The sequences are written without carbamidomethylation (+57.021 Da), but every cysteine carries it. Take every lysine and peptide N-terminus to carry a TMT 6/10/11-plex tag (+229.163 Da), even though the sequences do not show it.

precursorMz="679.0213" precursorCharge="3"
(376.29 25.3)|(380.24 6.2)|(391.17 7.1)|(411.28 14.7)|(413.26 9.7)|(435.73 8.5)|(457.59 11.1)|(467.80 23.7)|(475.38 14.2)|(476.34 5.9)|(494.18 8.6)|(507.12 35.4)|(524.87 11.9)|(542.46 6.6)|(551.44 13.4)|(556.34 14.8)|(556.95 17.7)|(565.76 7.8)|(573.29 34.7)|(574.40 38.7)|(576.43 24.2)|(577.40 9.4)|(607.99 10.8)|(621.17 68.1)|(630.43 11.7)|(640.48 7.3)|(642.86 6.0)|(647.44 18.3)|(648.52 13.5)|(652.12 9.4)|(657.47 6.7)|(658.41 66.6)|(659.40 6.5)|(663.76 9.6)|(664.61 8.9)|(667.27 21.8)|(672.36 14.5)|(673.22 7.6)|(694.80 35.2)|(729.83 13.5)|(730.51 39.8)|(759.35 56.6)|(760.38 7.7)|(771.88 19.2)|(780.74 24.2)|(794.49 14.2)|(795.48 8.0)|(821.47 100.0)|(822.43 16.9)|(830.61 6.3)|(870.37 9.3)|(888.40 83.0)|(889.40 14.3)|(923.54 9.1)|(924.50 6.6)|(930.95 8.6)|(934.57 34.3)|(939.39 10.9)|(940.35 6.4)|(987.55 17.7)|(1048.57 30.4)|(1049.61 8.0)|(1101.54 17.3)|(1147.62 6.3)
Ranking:
* VESIYLNVESVCTHR 99%
Mods: only the fixed ones
Molecular formula: C85[13C]4H144N23[15N]O28S
Theoretical neutral mass: 2034.0407 Da
Bond coverage: 10 of 14
Taxon: Homo sapiens
Observed mass: 2034.042 Da
Residues whose order the peaks leave open: V1-I4, T13-H14
Labelled peaks:
  821.47 b5
  888.40 y7
  658.41 b4
  759.35 y6
  574.40 b8^2+
  573.29 y4
  934.57 b6
  1048.57 b7
  987.55 y8
  1101.54 y9
  822.43 b5 M+1
  672.36 y5
  889.40 y7 M+1
  551.44 y9^2+
  524.87 b7^2+
  607.99 y10^2+
  413.26 y3
  870.37 y7-H2O
  494.18 y8^2+
  930.95 b14^2+
  435.73 y7-H2O^2+
  1049.61 b7 M+1
  760.38 y6 M+1
  673.22 y5 M+1
  640.48 b4-H2O
  542.46 y9-H2O^2+
  659.40 b4 M+1
  1147.62 b8
  380.24 y6^2+

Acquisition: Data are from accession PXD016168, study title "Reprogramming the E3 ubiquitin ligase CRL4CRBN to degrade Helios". organism=Homo sapiens. Sample details: run type: fraction series; strain: Jurkat; material: cells; health: T-cell acute lymphoblastic leukemia cell line; time: 4 hours; tmt channels: vehicle (DMSO) x3, ALV1 1 µM, ALV2 1 µM; fraction: 3. Enzyme: trypsin. MS2 spectra: CID, acquired on Orbitrap Fusion Lumos. Expect fragment mass errors of up to 0.5 m/z.